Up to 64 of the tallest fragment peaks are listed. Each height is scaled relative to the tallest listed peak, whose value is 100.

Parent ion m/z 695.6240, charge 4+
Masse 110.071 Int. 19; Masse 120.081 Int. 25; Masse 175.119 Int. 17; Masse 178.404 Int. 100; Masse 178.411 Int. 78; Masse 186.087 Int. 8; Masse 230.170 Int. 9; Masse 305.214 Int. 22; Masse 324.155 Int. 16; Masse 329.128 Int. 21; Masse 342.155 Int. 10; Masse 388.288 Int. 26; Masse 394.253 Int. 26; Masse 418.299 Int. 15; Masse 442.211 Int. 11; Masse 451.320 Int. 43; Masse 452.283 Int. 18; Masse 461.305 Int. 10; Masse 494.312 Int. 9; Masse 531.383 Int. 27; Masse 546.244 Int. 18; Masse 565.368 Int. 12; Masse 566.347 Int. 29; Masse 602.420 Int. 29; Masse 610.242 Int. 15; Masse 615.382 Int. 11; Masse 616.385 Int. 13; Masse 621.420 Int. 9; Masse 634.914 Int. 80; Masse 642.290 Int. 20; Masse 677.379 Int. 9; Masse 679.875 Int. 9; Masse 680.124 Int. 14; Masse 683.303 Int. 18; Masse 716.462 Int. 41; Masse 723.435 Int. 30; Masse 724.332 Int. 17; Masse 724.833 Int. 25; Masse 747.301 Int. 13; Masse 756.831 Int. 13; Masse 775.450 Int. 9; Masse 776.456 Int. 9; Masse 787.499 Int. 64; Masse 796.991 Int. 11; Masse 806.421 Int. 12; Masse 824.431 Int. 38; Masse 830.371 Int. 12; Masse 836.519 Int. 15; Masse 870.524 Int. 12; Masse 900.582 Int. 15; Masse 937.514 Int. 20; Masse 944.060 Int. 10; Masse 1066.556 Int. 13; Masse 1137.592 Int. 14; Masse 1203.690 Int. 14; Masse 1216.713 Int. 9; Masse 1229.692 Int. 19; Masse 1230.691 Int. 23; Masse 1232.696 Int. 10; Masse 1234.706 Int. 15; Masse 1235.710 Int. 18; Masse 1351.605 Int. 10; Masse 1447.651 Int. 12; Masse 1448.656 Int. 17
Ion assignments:
| m/z | ion |
|---|---|
| 175.119 | y1 |
| 610.242 | y5 |
| 747.301 | y6 |
| 452.283 | b1 |
| 565.368 | b2 |
| 723.435 | b4 |
| 836.519 | b5 |
| 634.914 | b6^2+ |
| 546.244 | y5-CH4SO |
| 683.303 | y6-CH4SO |
| 830.371 | y7-CH4SO |
| 1447.651 | y12-CH4SO |
| 324.155 | PPE internal |
| 442.211 | FFF internal |
| 110.071 | immonium H |
| 120.081 | immonium F |
| 305.214 | tag ion |
| 1448.656 | y12-CH4SO 13C |
Candidates:
  [+304.2071]-FLTGIK[+304.2071]PPEFFFHC[+57.0215]M[+15.9949]AGR (prob. 0.90)
Mods: a TMTpro tag on the N-terminus, a TMTpro tag on K6, carbamidomethylation on C14 and oxidation on M15
Chemical formula: C118[13C]14H197N27[15N]4O30S2
Calculated mass: 2778.4635 Da
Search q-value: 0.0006
Species: Homo sapiens
Residues whose order the peaks leave open: T3-G4, P7-F12, C14-G17

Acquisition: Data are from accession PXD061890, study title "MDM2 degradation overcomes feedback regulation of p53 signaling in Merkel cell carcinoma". The origin of the sample is Homo sapiens. The enzyme used for digestion was trypsin. Instrument = Orbitrap Fusion Lumos; fragmentation = HCD.